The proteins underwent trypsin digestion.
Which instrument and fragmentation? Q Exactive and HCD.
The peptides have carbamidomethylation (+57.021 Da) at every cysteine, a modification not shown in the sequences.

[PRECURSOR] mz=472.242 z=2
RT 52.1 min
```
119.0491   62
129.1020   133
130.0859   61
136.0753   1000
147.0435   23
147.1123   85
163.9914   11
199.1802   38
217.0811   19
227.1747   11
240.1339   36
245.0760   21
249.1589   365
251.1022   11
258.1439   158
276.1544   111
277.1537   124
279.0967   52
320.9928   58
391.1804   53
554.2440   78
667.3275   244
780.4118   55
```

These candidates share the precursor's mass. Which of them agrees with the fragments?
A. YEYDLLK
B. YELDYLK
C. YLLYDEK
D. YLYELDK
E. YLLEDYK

C, which is YLLYDEK. Matched b and y ion counts: 2 for A, 2 for B, 7 for C, 4 for D and 5 for E.

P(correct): 99%
Annotation: 129.10 y1-H2O, 130.09 y1-NH3, 136.08 imm Y, 147.11 y1, 199.18 LL-CO internal, 217.08 DE-CO internal, 227.17 LL internal, 245.08 DE internal, 249.16 a2, 251.10 YD-CO internal, 258.14 y2-H2O, 276.15 y2, 277.15 b2, 279.10 YD internal, 391.18 y3, 554.24 y4, 667.33 y5, 780.41 y6